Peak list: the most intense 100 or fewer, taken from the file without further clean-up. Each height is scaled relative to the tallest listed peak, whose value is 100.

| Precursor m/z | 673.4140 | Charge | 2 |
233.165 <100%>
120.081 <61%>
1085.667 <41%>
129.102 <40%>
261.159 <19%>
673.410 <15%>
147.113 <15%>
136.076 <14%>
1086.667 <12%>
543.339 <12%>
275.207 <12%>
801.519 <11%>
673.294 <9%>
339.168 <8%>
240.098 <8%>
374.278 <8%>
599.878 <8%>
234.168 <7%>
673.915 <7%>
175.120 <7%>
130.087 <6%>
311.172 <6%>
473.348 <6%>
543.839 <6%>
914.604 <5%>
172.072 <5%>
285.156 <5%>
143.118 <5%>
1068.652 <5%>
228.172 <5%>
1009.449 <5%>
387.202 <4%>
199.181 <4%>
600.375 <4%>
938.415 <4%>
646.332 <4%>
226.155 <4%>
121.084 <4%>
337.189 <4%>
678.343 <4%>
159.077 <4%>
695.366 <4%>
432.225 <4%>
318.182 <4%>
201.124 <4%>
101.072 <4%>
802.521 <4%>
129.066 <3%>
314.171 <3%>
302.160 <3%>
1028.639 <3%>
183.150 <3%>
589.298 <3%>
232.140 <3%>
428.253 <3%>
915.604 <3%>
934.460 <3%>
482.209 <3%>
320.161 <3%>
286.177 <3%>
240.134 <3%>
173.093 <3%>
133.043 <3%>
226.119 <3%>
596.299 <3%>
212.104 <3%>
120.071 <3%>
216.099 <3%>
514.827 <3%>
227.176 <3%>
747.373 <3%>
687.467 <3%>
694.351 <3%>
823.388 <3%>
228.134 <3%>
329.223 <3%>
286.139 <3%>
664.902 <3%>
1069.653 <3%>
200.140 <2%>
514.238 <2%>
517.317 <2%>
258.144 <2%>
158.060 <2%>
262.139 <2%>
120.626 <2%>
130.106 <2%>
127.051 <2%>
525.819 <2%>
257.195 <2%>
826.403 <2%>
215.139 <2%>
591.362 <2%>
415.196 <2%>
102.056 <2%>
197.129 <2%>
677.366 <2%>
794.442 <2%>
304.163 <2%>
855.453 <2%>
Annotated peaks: 233.165 -> a2+ | 120.081 -> imm(F) | 1085.667 -> y10+ | 129.102 -> y1-H2O+ | 261.159 -> b2+ | 673.410 -> parent++ | 147.113 -> y1+ | 1086.667 -> y10+ iso1 | 543.339 -> y10++ | 275.207 -> y2+ | 801.519 -> y7+ | 374.278 -> y3+ | 599.878 -> y11++ | 234.168 -> a2+ iso1 | 673.915 -> parent++ iso1 | 130.087 -> y1-NH3+ | 473.348 -> y4+ | 543.839 -> y10++ iso1 | 914.604 -> y8+ | 172.072 -> GN internal | 285.156 -> IGN internal | 1068.652 -> y10-NH3+ | 228.172 -> VK internal | 600.375 -> y11++ iso1 | 121.084 -> imm(F) iso1 | 432.225 -> b4+ | 318.182 -> b3+ | 802.521 -> y7+ iso1 | 1028.639 -> y9+ | 428.253 -> NTLV internal | 915.604 -> y8+ iso1 | 216.099 -> NT internal | 514.827 -> y9++ | 687.467 -> y6+ | 228.134 -> NL internal | 664.902 -> parent-NH3++ | 1069.653 -> y10-NH3+ iso1 | 200.140 -> NL-CO internal | 130.106 -> y1-H2O+ iso1 | 257.195 -> y2-H2O+ | 215.139 -> TL internal | 591.362 -> b11-H2O++ | 415.196 -> b4-NH3+ | 197.129 -> TL-H2O internal
Proposed peptide: FIGNLNTLVVKK [almost certain, 99%]
Modified residues: none
Formula: C63H108N16O16
Theoretical neutral mass: 1344.8129 Da
Precursor error: +0.4 ppm
Matched intensity: 69%
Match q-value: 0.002
Neutral mass: 1344.813 Da
Cleavage: one end was not made by the enzyme
Order not shown by the fragments: T7-L8

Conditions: Sampled organism(s): Homo sapiens. Proteolytic enzyme: trypsin. The spectra come from Q Exactive HF, and fragmentation was by HCD.